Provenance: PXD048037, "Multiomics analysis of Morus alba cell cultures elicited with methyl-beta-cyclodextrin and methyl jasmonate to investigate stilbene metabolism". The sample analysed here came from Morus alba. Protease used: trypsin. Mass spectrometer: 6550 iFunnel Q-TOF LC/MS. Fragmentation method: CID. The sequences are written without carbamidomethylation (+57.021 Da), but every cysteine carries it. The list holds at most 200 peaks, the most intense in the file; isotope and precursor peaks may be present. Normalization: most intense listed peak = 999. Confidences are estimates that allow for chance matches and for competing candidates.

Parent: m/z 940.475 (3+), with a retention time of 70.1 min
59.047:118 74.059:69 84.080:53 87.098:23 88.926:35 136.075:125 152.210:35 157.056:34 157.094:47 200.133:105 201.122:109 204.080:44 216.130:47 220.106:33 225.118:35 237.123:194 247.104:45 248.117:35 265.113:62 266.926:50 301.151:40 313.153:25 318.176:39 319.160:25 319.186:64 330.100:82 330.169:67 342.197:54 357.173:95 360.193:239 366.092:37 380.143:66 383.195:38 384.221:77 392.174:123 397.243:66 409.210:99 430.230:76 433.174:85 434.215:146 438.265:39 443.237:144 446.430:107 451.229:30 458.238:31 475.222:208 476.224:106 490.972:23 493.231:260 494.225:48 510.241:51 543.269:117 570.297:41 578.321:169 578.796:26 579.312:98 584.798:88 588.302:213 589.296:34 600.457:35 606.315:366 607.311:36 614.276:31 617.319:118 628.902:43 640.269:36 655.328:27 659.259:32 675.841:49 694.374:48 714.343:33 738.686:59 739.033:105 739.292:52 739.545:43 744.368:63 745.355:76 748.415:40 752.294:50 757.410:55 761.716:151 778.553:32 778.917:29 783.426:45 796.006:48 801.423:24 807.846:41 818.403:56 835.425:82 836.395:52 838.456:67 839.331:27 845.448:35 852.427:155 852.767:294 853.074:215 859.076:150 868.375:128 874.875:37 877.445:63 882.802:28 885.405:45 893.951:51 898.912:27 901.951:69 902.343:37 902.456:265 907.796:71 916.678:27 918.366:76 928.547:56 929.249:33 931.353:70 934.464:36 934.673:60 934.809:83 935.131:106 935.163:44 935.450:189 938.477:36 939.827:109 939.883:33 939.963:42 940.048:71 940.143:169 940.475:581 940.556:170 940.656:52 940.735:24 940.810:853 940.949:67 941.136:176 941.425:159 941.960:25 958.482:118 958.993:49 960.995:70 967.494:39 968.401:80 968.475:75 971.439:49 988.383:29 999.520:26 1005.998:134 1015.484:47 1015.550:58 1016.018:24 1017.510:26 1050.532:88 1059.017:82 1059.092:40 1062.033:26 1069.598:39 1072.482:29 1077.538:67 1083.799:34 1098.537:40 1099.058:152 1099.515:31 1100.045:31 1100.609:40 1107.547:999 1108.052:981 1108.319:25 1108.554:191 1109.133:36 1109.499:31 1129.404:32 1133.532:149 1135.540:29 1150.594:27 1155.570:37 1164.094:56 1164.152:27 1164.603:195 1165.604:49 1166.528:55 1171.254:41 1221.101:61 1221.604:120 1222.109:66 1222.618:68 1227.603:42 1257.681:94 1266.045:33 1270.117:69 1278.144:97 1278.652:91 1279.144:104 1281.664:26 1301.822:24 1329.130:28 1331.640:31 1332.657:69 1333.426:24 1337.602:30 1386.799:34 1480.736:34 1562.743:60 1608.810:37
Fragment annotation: 74.059 [y1 2+]; 318.176 [y3]; 835.425 [y8]; 934.464 [y9]; 589.296 [y11 2+]; 1331.640 [y13]; 744.368 [y14 2+]; 901.951 [y17 2+]; 958.482 [y18 2+]; 1059.017 [y20 2+]; 1107.547 [y21 2+]; 1164.094 [y22 2+]; 1221.604 [y23 2+]; 1278.144 [y24 2+]; 852.427 [y24 3+]; 265.113 [b2]; 493.231 [b4]; 606.315 [b5]; 1017.510 [b9]; 1332.657 [b12]; 301.151 [y3-NH3]; 818.403 [y8-NH3]; 409.210 [y8-H2O 2+]; 1050.532 [y20-NH3 2+]; 1098.537 [y21-H2O 2+]; 1099.058 [y21-NH3 2+]; 1155.570 [y22-NH3 2+]; 247.104 [b2-H2O]; 360.193 [b3-H2O]; 475.222 [b4-H2O]; 588.302 [b5-H2O]; 999.520 [b9-H2O]; 877.445 [b16-NH3 2+]; 237.123 [a2]; 934.809 [precursor-NH3 3+]; 342.197 [IDL internal]; 614.276 [PSNISD internal]; 84.080 [K-NH3 immonium]; 136.075 [Y immonium]; 476.224 [b4-H2O 13C]; 852.767 [y24 3+ 13C]; 1108.052 [y21 2+ 13C]; 1108.554 [y21 2+ 13C2]; 1222.109 [y23 2+ 13C]; 1222.618 [y23 2+ 13C2]; 1278.652 [y24 2+ 13C]; 1279.144 [y24 2+ 13C2]
Match: YTIDLPSNISDIRPGQDVTVTTDNGK (90%)
Theoretical neutral mass: 2818.3985 Da
Share of listed intensity explained: 38%
Protein match: Aconitate hydratase (L484_001993, W9RLC6)
Location: 880-905
Stretches of unproven order: Y1-T2, S7-N8, S10-I12, P14-G15, Q16-D17, T19-D23, N24-G25